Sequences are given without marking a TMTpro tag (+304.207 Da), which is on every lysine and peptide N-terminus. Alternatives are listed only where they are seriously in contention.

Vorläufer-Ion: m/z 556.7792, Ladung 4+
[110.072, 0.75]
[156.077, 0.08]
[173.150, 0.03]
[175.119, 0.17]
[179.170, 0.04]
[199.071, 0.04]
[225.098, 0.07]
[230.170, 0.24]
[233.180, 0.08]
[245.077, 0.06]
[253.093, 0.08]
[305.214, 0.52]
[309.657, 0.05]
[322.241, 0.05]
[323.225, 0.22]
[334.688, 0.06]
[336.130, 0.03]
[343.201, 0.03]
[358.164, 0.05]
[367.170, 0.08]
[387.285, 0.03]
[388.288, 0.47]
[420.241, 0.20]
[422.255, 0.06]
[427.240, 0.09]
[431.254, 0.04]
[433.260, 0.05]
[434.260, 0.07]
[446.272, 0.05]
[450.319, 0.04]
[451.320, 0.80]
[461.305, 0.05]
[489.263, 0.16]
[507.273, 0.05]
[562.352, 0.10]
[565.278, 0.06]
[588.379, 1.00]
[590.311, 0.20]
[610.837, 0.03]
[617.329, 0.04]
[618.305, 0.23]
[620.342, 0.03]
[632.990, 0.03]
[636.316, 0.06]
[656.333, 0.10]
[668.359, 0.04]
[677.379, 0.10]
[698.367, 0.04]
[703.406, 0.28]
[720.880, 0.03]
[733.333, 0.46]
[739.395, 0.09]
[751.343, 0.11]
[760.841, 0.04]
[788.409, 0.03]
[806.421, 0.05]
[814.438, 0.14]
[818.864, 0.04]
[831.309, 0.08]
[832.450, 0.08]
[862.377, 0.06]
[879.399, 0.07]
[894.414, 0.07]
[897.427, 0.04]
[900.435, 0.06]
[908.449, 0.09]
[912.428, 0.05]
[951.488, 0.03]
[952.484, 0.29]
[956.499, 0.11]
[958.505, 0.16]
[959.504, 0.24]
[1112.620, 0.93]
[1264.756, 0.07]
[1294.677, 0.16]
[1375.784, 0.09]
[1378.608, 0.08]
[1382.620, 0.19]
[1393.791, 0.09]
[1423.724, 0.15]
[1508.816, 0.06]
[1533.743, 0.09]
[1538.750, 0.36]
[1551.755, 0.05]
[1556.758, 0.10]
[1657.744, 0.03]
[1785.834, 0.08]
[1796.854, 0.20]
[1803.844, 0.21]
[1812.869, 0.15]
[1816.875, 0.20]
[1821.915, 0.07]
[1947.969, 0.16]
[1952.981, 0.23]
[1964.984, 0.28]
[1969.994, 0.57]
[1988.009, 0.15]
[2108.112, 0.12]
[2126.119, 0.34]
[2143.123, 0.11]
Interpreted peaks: 451.320 -> y1; 588.379 -> y2; 703.406 -> y3; 832.450 -> y4; 1264.756 -> y5; 422.255 -> y5(3+); 1393.791 -> y6; 1508.816 -> y7; 420.241 -> b1; 831.309 -> b4; 818.864 -> b8(2+); 343.201 -> y3-H2O(2+); 814.438 -> y4-H2O; 1375.784 -> y6-H2O; 894.414 -> y9-NH3(2+); 489.263 -> b2-H3PO4; 618.305 -> b3-H3PO4; 733.333 -> b4-H3PO4; 862.377 -> b5-H3PO4; 1294.677 -> b6-H3PO4; 1423.724 -> b7-H3PO4; 1538.750 -> b8-H3PO4; 677.379 -> internal DEK; 806.421 -> internal EDEK; 110.072 -> imm(H); 305.214 -> whole tag
ID: DS(+79.97)EDEKEDHK (0.99)
Monoisotopic mass: 2223.0878 Da; Precursor error: -0.1 ppm; Share of listed intensity explained: 41%; Backbone bonds with an ion: 8 of 9; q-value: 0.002; Protein: Nuclear ubiquitous casein and cyclin-dependent kinase substrate 1 (NUCKS1, Q9H1E3); Residues: 78-87; Protein's organism: Homo sapiens; Precursor neutral mass: 2223.088 Da; Residues the ladder does not order: S2-E3

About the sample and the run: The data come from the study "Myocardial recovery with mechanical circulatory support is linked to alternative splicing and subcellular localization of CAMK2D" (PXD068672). Species: Homo sapiens. Sample conditions: material: left ventricular myocardium. The digesting enzyme was trypsin. Mass spectrometer: Q Exactive HF-X. Where isotope peaks gave a fragment's charge, it was converted to its singly charged m/z.